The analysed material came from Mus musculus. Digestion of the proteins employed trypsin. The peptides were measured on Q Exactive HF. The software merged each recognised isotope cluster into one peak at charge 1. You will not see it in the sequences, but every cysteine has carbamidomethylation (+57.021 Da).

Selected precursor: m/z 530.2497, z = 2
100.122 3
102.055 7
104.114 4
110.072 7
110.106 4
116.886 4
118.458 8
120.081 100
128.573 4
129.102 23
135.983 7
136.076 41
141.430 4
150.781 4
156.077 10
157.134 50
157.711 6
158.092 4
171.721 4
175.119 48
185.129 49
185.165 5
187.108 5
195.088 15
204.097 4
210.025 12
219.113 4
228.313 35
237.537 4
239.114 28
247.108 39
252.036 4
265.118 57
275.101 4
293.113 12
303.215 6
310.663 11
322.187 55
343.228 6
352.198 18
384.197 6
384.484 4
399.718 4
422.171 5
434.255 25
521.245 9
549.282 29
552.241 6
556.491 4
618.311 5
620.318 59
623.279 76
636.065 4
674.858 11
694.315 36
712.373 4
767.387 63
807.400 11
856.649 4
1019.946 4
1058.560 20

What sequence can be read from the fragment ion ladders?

Since the precursor at m/z 530.2497 has charge 2+, its neutral mass is 1058.485 Da.

The y ladder begins at 19.018 (water plus a proton) and is read from the C-terminus:
y1 175.119: +156.101 = R
y2 303.215: +128.096 = K
y3 434.255: +131.040 = M
y4 549.282: +115.027 = D
y5 620.318: +71.036 = A
y6 767.387: +147.069 = F
Gap from the last y ion to MH+: 292.11 = maybe E + Y; order not shown

Putting the steps together: [292.11]FADMKR. This is not a full sequence.

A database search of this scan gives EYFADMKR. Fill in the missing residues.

- EY: calculated 292.106, observed 292.11
The peptide's calculated mass is 1058.486 Da.

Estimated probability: 99%
Peaks accounted for: 102.06 -> a1; 120.08 -> imm F; 136.08 -> imm Y; 158.09 -> y1-NH3; 175.12 -> y1; 219.11 -> FA internal; 265.12 -> a2; 275.10 -> b2-H2O; 293.11 -> b2; 303.22 -> y2; 310.66 -> y5^2; 384.20 -> y6^2; 422.17 -> b3-H2O; 434.26 -> y3; 521.25 -> p-H2O^2; 549.28 -> y4; 620.32 -> y5; 767.39 -> y6